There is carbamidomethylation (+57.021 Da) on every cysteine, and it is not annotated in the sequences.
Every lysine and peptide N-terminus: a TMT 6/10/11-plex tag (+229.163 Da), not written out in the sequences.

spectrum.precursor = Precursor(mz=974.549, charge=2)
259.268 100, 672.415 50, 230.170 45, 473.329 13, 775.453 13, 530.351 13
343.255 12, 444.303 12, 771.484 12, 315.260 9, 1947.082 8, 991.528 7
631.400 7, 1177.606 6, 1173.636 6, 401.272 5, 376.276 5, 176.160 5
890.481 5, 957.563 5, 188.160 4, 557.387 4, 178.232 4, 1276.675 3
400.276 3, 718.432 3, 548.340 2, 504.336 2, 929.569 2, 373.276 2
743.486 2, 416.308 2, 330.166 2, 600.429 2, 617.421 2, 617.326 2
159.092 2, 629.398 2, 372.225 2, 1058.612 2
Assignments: y1 = 376.276, y2 = 473.329, y3 = 530.351, y4 = 631.400, y5 = 718.432, y6 = 775.453, y7 = 890.481, y8 = 991.528, y9 = 1177.606, y10 = 1276.675, b1 = 343.255, b2 = 444.303, b3 = 557.387, b4 = 672.415, b5 = 771.484, b6 = 957.563, b7 = 1058.612, b8 = 1173.636, a1 = 315.260, a2 = 416.308, a5 = 743.486, a6 = 929.569, TLD internal = 330.166, Imm-W = 159.092, intact tag = 230.170
Suggested sequence: LTLDVWTDGSTGPK (confidence 90%)
PTMs: only the fixed ones | Intensity explained: 62% | Bond coverage: 13 of 13 | Source protein: DNA-directed RNA polymerase subunit alpha (rpoA, P20429) | Measured neutral mass: 1947.083 Da

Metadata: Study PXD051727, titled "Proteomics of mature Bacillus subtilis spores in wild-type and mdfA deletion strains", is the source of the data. The sample was sourced from Bacillus subtilis PY79. Digestion enzyme: trypsin. Run on Orbitrap Fusion.